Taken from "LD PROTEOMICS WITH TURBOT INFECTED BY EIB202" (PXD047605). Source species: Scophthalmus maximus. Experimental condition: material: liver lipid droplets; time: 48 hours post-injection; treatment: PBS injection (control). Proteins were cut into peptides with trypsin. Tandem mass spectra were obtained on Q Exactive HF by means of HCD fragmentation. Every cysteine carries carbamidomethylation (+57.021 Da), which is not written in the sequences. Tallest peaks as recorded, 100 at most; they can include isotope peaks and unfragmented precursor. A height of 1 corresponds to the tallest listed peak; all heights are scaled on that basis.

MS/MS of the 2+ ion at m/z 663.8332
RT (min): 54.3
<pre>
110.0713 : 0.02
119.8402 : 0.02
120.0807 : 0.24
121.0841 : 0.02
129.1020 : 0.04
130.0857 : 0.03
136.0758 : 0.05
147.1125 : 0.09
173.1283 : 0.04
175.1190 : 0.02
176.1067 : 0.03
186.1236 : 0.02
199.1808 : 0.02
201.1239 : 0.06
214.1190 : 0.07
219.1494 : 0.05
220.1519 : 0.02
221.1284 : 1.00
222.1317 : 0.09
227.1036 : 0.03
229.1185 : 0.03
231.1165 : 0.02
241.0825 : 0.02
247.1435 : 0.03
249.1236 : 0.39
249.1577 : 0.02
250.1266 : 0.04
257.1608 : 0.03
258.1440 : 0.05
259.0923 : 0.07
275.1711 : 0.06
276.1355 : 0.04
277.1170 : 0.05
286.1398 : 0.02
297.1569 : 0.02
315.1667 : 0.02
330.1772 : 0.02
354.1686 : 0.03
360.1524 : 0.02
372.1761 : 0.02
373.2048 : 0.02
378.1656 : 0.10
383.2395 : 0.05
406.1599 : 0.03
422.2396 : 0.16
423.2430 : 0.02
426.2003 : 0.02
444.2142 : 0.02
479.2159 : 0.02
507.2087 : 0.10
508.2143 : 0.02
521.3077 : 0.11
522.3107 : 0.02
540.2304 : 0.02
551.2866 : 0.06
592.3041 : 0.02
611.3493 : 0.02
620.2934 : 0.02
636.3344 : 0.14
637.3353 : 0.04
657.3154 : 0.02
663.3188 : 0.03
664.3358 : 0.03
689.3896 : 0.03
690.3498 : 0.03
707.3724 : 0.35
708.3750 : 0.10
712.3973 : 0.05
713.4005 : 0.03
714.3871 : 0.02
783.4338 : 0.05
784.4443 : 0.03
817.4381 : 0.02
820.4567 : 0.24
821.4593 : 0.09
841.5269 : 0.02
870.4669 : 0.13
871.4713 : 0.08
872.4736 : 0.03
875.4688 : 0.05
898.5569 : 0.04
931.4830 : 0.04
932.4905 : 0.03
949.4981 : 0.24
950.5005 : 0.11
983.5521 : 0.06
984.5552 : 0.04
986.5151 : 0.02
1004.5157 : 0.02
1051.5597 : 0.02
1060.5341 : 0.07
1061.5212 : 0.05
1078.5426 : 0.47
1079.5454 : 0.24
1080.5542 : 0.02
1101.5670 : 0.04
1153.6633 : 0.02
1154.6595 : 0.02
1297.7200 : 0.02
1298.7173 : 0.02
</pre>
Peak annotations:
- y1 +K, 147.11
- y2 +Q, 275.17
- y3 +F, 422.24
- y4 +V, 521.31
- y5 +D, 636.33
- y6 +A, 707.37
- y7 +I, 820.46
- y8 +E, 949.50
- y9 +E, 1078.54
- b2 +TF, 249.12
- b3 +E, 378.17
- b4 +E, 507.21
- b5 +I, 620.29
- y1-H2O, 129.10
- y1-NH3, 130.09
- y2-H2O, 257.16
- y2-NH3, 258.14
- y6-NH3, 690.35
- y8-H2O, 931.48
- y9-H2O, 1060.53
- y9-NH3, 1061.52
- b3-H2O, 360.15
- a2, 221.13
- a4, 479.22
- internal VF-CO, 219.15
- internal EE-H2O, 241.08
- internal VF, 247.14
- internal EE, 259.09
- internal FQ, 276.14
- internal FE, 277.12
- internal ADV, 286.14
- internal EEI-H2O, 354.17
- internal EEI, 372.18
- internal FEE, 406.16
- Imm-F, 120.08
- Imm-F iso1, 121.08
- a2 iso1, 222.13
- b2 iso1, 250.13
- y3 iso1, 423.24
- b4 iso1, 508.21
- y4 iso1, 522.31
- y5 iso1, 637.34
- y6 iso1, 708.38
- y7 iso1, 821.46
- y8-H2O iso1, 932.49
- y8 iso1, 950.50
- y9 iso1, 1079.55
- y9 iso2, 1080.55
Possible identities:
  TFEEIADVFQK, 99%
Modifications: none | Elemental formula: C61H91N13O20 | Calculated monoisotopic mass: 1325.6503 Da | Precursor error: +1.1 ppm | Explained intensity: 76% | Cleavages seen: 9 of 10 | Precursor neutral mass: 1325.652 Da
Likely also present: GGVFTVEGSGLLSATEVHVK/3 at m/z 663.02, with b3 214.12, y3 383.24, y5 611.35, y6 712.40, y7 783.43, y8 870.47, y9 983.55, y11 1153.66